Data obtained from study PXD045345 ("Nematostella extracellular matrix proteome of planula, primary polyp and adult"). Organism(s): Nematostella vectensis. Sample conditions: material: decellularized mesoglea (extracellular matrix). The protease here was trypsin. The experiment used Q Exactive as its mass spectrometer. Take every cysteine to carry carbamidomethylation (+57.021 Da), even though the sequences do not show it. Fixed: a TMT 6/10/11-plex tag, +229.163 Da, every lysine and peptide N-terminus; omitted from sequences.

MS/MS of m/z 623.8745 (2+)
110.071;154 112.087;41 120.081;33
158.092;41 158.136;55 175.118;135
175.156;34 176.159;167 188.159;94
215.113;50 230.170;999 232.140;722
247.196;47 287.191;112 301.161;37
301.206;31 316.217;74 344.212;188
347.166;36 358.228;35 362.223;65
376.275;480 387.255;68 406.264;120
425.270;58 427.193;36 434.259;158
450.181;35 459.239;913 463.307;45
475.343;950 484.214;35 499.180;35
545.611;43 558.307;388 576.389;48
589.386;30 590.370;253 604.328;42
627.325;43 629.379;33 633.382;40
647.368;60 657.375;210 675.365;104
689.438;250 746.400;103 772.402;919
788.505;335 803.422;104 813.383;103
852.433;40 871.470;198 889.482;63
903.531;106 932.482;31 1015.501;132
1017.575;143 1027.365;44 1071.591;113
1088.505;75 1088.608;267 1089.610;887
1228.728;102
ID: NDVVDVK (very high)
Modified residues: only the fixed ones
Formula: C49[13C]8H97N11[15N]2O17
Monoisotopic mass: 1245.7334 Da
Backbone bonds with an ion: 6 of 6
Protein match: Fibronectin type-III domain-containing protein (NEMVEDRAFT_v1g242265, A7S1W3)
Protein positions: 2466-2472
Species: Nematostella vectensis
Order not shown by the fragments: none
Matched peaks:
  230.170 intact tag
  316.217 a1
  344.212 b1
  376.275 y1
  459.239 b2
  475.343 y2
  558.307 b3
  590.370 y3
  629.379 a4
  657.375 b4
  689.438 y4
  772.402 b5
  788.505 y5
  871.470 b6
  903.531 y6